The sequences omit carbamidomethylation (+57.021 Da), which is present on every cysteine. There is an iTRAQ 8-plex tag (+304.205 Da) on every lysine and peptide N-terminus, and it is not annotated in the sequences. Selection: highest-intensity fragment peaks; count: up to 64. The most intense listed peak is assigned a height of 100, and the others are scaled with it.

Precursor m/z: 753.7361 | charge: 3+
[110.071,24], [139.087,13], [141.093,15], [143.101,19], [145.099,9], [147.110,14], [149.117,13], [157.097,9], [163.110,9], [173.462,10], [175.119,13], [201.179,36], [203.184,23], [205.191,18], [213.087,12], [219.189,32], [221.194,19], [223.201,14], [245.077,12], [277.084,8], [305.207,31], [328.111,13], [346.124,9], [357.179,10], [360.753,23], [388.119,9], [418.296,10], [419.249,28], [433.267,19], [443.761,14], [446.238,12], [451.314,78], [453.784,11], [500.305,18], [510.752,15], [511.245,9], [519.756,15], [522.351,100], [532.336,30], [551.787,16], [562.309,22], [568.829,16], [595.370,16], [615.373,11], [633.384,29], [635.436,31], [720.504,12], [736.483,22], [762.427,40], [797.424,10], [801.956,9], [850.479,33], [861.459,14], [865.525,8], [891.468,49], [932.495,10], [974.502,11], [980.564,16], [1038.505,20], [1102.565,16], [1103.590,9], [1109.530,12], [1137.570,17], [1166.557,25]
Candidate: NLTEEM(ox)AGLDETIAK 99%
PTMs: oxidation on M6 | Formula: C82[13C]14H163N23[15N]2O34S | Share of listed intensity explained: 47% | Cleavages seen: 14 of 14 | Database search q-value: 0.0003 | Precursor neutral mass: 2258.186 Da | Order not fixed by the main ion series: none
Ion assignments:
451.314 → y1
522.351 → y2
635.436 → y3
736.483 → y4
865.525 → y5
433.267 → y5²⁺
980.564 → y6
419.249 → b1
532.336 → b2
633.384 → b3
762.427 → b4
891.468 → b5
1038.505 → b6
1109.530 → b7
1166.557 → b8
615.373 → b3-H2O
974.502 → b6-CH4SO
1102.565 → b8-CH4SO
245.077 → int(DE)
277.084 → int(EM(ox))
328.111 → int(DET-H2O)
346.124 → int(DET)

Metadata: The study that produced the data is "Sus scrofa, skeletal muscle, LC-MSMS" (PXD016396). Taxon: Sus scrofa domesticus. Recorded for this sample: run type: fraction series; strain: Duroc x Landrace x Large White crossbred; material: longissimus dorsi skeletal muscle; multiplexed diets: control (1.31% lysine), lysine deficiency (0.83% lysine), lysine rescue, pooled reference; fraction: 8. The digestion used trypsin. Instrument = Orbitrap Fusion; fragmentation = HCD.